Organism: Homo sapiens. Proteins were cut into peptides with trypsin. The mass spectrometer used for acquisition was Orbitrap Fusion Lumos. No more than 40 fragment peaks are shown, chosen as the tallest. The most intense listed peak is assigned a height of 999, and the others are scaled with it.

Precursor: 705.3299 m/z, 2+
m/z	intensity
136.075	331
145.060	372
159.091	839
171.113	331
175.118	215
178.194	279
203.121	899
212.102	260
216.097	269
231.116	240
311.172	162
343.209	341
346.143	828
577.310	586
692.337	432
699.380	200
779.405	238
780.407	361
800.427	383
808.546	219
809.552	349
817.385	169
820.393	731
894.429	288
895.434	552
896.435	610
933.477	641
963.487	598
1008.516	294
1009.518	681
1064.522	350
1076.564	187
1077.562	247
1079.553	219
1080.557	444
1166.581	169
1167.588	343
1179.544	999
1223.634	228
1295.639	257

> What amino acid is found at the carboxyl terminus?
R, arginine.

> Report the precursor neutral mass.
Neutral mass: 1408.645 Da; formula: (m/z − 1.00728) × 2.

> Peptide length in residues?
12 amino acid residues.

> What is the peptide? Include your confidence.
{"MVDMLQDSFPAR": "firm, 99%"}

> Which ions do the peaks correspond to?
175.118  y1
203.121  a2
231.116  b2
343.209  y3
346.143  b3
577.310  y5
692.337  y6
820.393  y7
933.477  y8
1064.522  y9
1179.544  y10

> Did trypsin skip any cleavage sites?
None were missed.

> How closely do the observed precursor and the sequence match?
Compared with the calculated m/z (705.3312), the error amounts to -1.9 ppm.